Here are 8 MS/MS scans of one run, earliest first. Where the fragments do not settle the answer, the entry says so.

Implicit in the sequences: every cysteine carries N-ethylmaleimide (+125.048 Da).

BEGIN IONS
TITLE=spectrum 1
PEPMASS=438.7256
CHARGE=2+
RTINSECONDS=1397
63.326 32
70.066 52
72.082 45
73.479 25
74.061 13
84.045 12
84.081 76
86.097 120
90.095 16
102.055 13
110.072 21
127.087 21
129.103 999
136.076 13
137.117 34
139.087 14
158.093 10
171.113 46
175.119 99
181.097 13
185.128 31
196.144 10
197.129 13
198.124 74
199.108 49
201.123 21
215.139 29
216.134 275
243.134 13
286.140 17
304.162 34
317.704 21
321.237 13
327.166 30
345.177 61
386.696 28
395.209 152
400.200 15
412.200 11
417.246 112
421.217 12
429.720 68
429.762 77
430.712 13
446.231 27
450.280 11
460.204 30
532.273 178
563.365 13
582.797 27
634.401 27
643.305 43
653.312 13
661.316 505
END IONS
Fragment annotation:
84.045,immonium E-H2O
84.081,immonium K-NH3
86.097,immonium L/I
102.055,immonium E
158.093,y1-NH3
175.119,y1
198.124,b2-H2O
199.108,b2-NH3
215.139,int. IE-CO
216.134,b2
243.134,int. IE
304.162,y2
327.166,b3-H2O
345.177,b3
386.696,y6-NH3^2+
395.209,y6^2+
417.246,y3
429.720,parent-H2O^2+
460.204,b4
532.273,y4
643.305,y5-H2O
661.316,y5
Ranked matches:
* SKEDIER (likely)

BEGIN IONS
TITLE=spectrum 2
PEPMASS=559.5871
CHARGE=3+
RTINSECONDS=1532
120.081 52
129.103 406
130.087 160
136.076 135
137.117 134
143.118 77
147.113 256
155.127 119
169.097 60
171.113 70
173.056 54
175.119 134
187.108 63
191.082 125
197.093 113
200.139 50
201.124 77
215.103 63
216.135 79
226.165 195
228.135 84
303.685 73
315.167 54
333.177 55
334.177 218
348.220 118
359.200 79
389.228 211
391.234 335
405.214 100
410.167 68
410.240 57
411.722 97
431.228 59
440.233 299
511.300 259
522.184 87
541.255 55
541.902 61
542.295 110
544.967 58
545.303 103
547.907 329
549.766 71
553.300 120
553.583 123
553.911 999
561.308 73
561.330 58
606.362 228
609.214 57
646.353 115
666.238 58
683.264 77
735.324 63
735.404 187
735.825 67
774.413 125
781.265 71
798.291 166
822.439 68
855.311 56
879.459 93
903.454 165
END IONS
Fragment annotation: no ion series assigned
Ranked matches: no confident match

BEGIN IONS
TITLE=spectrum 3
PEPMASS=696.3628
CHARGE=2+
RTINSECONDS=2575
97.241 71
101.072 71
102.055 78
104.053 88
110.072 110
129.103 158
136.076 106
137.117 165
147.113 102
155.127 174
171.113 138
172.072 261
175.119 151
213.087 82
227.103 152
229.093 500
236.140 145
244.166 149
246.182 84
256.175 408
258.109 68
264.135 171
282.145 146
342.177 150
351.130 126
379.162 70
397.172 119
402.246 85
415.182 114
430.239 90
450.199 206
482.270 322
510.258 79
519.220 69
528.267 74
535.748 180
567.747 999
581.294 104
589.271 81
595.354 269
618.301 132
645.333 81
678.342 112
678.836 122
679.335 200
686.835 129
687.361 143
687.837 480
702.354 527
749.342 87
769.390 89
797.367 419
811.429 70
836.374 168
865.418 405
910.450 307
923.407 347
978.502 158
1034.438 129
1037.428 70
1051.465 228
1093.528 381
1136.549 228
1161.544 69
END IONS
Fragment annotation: no ion series assigned
Ranked matches: unknown

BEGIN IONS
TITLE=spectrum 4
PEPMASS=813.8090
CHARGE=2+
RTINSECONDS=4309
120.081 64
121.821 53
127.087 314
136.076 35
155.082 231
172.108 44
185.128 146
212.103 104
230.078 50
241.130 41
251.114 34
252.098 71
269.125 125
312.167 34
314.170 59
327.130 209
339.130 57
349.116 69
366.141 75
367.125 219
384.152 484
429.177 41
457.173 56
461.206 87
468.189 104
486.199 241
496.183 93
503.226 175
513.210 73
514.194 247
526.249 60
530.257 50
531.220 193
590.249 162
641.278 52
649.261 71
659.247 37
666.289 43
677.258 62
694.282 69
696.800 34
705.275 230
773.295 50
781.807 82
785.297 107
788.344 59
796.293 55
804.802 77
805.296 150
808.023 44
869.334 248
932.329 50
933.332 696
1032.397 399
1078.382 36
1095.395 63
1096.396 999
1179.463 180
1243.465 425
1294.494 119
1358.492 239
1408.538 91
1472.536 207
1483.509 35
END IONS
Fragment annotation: no ion series assigned
Ranked matches: no reliable match

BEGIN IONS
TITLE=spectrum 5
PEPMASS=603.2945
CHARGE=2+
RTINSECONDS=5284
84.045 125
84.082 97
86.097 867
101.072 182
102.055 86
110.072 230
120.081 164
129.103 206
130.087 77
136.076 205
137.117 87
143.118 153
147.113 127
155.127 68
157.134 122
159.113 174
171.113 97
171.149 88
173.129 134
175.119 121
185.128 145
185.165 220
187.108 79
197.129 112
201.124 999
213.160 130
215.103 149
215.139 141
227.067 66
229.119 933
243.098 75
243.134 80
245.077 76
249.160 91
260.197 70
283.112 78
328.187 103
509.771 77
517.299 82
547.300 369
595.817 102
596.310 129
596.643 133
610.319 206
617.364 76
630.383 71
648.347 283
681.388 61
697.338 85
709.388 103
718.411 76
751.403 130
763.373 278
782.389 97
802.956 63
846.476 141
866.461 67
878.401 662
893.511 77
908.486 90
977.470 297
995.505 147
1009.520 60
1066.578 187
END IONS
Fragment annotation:
84.045,immonium Q-NH3
86.097,immonium L/I
101.072,immonium Q
120.081,immonium F
175.119,y1
185.165,int. LV-CO
187.108,int. VD-CO
201.124,a2
213.160,int. LV
215.103,int. VD
229.119,b2
328.187,b3
547.300,y4
648.347,y5
763.373,y6
878.401,y7
977.470,y8
Ranked matches:
* DLVDDTPFQR (very likely)

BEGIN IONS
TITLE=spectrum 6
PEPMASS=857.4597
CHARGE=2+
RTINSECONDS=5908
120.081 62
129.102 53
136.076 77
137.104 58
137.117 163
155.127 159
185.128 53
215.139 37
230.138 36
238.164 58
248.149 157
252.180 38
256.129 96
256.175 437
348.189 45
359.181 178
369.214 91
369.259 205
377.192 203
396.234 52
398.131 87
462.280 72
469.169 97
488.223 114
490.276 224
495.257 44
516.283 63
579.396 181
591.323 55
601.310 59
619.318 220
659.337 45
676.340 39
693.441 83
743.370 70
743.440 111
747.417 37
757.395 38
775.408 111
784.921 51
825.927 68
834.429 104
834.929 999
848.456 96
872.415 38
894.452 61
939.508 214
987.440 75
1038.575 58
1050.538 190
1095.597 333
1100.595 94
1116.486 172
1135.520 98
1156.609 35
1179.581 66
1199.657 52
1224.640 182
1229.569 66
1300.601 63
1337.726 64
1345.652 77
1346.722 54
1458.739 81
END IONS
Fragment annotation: no ion series assigned
Ranked matches: unidentified

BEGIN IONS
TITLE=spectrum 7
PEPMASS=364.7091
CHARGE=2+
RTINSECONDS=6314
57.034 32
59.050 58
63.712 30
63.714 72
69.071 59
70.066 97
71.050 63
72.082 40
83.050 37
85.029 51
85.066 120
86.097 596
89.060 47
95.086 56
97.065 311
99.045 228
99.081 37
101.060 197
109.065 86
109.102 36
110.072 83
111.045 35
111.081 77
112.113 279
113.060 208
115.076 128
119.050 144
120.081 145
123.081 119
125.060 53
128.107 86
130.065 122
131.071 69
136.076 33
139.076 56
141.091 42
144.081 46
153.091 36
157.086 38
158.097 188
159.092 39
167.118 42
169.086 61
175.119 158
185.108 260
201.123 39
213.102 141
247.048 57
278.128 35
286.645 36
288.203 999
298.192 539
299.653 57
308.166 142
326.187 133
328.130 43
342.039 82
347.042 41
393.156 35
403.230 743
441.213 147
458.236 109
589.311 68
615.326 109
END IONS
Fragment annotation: no ion series assigned
Ranked matches: no confident match

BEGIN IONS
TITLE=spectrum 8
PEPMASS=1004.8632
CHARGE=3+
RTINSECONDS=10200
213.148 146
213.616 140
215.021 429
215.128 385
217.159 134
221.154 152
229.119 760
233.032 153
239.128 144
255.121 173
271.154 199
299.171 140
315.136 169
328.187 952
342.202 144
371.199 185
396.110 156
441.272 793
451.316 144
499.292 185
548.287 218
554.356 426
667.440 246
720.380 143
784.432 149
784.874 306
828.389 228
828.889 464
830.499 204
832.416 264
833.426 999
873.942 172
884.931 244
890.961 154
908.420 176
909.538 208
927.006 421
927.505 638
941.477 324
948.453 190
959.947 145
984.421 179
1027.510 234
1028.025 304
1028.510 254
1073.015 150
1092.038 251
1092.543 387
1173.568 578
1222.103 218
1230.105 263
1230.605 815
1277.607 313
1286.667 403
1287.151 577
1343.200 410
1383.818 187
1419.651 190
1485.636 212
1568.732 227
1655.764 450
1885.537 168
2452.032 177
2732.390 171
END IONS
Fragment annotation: no ion series assigned
Ranked matches: unknown

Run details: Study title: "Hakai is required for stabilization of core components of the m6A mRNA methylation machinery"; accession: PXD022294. The analysed material came from Drosophila melanogaster. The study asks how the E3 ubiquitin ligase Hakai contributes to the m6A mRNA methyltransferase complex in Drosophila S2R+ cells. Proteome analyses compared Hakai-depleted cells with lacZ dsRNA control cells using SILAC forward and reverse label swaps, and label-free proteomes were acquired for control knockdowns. The sample was digested using trypsin. Measured on Q Exactive Plus (HCD).